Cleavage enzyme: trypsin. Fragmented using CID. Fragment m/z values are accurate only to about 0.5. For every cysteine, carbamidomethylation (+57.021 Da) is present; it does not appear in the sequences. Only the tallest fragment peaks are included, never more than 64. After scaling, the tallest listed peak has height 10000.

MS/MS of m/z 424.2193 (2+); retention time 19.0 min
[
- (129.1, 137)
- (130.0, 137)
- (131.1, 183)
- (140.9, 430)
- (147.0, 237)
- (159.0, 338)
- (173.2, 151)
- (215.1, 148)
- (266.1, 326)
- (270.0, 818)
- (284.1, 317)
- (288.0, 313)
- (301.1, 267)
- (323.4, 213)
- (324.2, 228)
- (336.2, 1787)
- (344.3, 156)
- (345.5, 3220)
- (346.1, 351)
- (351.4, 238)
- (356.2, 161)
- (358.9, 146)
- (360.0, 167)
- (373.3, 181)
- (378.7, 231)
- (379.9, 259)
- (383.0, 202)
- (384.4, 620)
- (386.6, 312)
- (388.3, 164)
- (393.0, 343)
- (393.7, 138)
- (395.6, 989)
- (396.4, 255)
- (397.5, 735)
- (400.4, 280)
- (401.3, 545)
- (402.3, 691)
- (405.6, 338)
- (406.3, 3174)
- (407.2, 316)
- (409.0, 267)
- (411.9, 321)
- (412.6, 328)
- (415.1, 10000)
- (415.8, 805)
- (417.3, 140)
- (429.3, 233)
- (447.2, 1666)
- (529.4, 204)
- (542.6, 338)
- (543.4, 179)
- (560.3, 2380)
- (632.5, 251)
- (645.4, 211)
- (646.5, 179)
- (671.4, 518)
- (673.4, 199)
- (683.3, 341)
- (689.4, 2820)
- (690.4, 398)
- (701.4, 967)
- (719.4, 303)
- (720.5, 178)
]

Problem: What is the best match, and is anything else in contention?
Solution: GTELYHK (confident)

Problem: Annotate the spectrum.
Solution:
415.1 → p-H2O++
345.5 → y5++
689.4 → y5+
560.3 → y4+
336.2 → y5-H2O++
447.2 → y3+
395.6 → y6++
701.4 → b6+
270.0 → b3-H2O+
401.3 → b4+
671.4 → y5-H2O+
690.4 → y5+ iso1
683.3 → b6-H2O+
159.0 → b2+
266.1 → y2-H2O+
284.1 → y2+
147.0 → y1+
429.3 → y3-H2O+

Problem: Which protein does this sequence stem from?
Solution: D-3-phosphoglycerate dehydrogenase (serA, A0A0H3KDB7), residues 138 to 144.

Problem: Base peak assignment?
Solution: The peak at m/z 415.1 is p-H2O++: the whole peptide after loss of water.